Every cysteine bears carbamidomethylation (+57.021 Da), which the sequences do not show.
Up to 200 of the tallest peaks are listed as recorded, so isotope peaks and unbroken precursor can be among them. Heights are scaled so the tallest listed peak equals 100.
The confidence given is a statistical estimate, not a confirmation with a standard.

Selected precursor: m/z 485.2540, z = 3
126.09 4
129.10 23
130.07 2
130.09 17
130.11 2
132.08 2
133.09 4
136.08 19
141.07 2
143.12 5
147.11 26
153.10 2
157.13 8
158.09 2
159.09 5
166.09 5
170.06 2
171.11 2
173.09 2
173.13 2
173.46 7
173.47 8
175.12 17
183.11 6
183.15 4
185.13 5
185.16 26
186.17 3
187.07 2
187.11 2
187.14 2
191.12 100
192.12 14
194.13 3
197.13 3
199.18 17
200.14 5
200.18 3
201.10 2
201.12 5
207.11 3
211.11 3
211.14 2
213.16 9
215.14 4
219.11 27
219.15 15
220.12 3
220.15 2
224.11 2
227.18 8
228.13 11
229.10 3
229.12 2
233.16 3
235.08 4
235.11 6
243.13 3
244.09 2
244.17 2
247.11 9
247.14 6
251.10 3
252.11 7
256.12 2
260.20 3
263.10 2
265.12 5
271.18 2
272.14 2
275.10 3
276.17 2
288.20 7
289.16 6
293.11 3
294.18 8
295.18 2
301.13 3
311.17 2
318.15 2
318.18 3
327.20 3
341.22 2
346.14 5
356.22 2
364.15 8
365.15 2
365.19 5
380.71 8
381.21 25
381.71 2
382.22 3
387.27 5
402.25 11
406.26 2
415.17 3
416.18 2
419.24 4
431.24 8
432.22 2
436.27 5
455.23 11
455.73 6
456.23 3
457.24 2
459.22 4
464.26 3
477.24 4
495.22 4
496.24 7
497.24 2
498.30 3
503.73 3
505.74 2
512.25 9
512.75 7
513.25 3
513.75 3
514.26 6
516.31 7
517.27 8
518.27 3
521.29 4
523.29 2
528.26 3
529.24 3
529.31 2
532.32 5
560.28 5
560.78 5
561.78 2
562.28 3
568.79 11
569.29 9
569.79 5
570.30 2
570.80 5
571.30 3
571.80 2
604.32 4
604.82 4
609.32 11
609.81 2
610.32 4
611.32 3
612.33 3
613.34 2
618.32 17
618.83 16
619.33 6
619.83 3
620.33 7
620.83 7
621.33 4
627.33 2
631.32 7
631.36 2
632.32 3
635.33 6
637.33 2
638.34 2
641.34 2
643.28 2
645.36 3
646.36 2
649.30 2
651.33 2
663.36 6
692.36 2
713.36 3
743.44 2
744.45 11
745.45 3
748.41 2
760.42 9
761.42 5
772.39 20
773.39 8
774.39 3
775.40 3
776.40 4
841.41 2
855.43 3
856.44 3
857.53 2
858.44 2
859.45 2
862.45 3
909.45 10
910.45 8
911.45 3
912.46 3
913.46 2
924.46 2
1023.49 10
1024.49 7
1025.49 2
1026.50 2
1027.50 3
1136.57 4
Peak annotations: 129.10 y1-H2O, 130.09 y1-NH3, 130.11 y1-H2O isotope, 136.08 imm. Y, 147.11 y1, 185.16 internal VL-CO, 186.17 internal VL-CO isotope, 191.12 a2, 192.12 a2 isotope, 200.14 internal LN-CO, 201.10 b2-H2O, 201.12 internal LD-CO, 207.11 internal SF-CO, 213.16 internal VL, 219.11 b2, 219.15 internal FV-CO, 220.12 b2 isotope, 220.15 internal FV-CO isotope, 224.11 internal NH-CO, 228.13 internal LN, 229.12 internal LD, 235.11 internal SF, 247.14 internal FV, 252.11 internal NH, 276.17 y2-H2O, 294.18 y2, 295.18 y2 isotope, 301.13 internal HY, 318.18 b3, 327.20 internal VLN, 365.19 internal LNH, 381.21 y3, 382.22 y3 isotope, 415.17 internal NHY, 455.23 y7++, 455.73 y7++ isotope, 456.23 y7++ 2nd isotope, 464.26 internal VLNH, 496.24 y4, 497.24 y4 isotope, 503.73 y8-NH3++, 512.25 y8++, 512.75 y8++ isotope, 513.25 y8++ 2nd isotope, 513.75 y8++ 3rd isotope, 528.26 internal LNHY, 529.24 internal HYLD, 560.28 y9-NH3++, 560.78 y9-NH3++ isotope, 568.79 y9++, 569.29 y9++ isotope, 569.79 y9++ 2nd isotope, 570.30 y9++ 3rd isotope, 609.32 y5, 609.81 y10-NH3++, 618.32 y10++, 618.83 y10++ isotope, 619.33 y10++ 2nd isotope, 619.83 y10++ 3rd isotope, 772.39 y6, 773.39 y6 isotope, 774.39 y6 2nd isotope, 775.40 y6 3rd isotope, 909.45 y7, 910.45 y7 isotope, 911.45 y7 2nd isotope, 912.46 y7 3rd isotope, 1023.49 y8, 1024.49 y8 isotope, 1025.49 y8 2nd isotope, 1026.50 y8 3rd isotope, 1136.57 y9
Peptide matches: {"AFVLNHYLDSFK": "99%"}
Modified residues: none
Formula: C70H100N16O18
Monoisotopic mass: 1452.7402 Da
Precursor mass error: +0.0 ppm
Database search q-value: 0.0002
Neutral mass: 1452.740 Da
Residues whose order the peaks leave open: A1-F2

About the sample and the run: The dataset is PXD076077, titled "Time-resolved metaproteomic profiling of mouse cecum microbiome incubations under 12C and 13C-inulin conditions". Peptides were generated by digestion with trypsin. Fragmentation was carried out by HCD, with Orbitrap Fusion as the instrument.